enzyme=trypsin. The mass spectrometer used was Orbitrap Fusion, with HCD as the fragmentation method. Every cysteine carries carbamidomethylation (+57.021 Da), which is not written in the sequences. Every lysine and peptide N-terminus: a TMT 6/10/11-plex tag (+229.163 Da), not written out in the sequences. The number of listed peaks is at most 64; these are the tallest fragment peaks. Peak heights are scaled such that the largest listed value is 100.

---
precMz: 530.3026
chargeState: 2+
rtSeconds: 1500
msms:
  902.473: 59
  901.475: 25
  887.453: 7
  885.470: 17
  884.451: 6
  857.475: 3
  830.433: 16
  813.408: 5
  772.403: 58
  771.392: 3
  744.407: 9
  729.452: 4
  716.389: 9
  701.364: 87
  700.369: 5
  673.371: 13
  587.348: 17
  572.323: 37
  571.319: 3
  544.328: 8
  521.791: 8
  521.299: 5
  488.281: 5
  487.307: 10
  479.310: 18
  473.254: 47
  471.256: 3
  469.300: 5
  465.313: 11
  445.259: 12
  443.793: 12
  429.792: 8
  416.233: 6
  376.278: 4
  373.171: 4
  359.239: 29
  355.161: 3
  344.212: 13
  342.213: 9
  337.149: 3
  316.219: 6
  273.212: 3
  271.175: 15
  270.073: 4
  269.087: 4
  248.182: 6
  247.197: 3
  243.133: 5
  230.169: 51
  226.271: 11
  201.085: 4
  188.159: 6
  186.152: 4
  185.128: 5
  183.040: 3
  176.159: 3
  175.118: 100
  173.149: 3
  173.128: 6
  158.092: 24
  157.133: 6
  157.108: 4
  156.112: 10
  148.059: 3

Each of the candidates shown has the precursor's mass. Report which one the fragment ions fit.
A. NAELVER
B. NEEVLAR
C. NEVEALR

C (NEVEALR). Matches (b and y ions) = 3 for A, 7 for B and 10 for C.

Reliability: 99%
Ion assignments: {"157.108": "y1-H2O+", "157.133": "int AL-CO", "158.092": "y1-NH3+", "175.118": "y1+", "185.128": "int AL", "201.085": "int EA", "230.169": "tag ion", "271.175": "y2-NH3+", "316.219": "a1+", "342.213": "y3-NH3+", "344.212": "b1+", "359.239": "y3+", "445.259": "a2+", "471.256": "y4-NH3+", "473.254": "b2+", "488.281": "y4+", "521.299": "precursor-H2O++", "521.791": "precursor-NH3++", "544.328": "a3+", "572.323": "b3+", "587.348": "y5+", "673.371": "a4+", "701.364": "b4+", "716.389": "y6+", "744.407": "a5+", "772.403": "b5+"}